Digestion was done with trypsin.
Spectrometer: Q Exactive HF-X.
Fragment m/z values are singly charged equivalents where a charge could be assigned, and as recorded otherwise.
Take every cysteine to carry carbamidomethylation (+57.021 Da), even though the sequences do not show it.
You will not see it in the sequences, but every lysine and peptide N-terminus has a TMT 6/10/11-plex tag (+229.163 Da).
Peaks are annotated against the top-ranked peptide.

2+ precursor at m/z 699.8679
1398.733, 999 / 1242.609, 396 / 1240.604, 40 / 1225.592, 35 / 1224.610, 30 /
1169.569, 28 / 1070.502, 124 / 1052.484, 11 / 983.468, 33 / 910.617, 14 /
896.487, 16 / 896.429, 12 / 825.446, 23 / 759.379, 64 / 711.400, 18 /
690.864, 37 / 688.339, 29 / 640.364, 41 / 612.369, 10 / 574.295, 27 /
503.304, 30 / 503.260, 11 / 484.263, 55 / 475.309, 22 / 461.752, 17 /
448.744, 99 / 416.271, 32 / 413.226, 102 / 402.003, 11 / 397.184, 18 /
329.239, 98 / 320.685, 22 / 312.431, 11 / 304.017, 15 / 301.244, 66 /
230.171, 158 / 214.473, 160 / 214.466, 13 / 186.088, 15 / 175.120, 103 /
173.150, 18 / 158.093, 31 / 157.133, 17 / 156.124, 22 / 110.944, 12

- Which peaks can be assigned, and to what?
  {"175.120": "y1 +R", "503.260": "y4 +AQE", "574.295": "y5 +A", "688.339": "y6 +N", "759.379": "y7 +A", "896.429": "y8 +H", "983.468": "y9 +S", "1070.502": "y10 +S", "329.239": "b1 +V", "416.271": "b2 +S", "503.304": "b3 +S", "640.364": "b4 +H", "711.400": "b5 +A", "825.446": "b6 +N", "413.226": "b6^2", "896.487": "b7 +A", "448.744": "b7^2", "484.263": "b8^2 +A", "1224.610": "b10 +QE", "158.093": "y1-NH3", "1052.484": "y10-H2O", "301.244": "a1", "475.309": "a3", "612.369": "a4", "690.864": "prec-H2O^2", "1398.733": "prec", "230.171": "whole tag"}

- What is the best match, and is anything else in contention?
  VSSHANAAQER 99%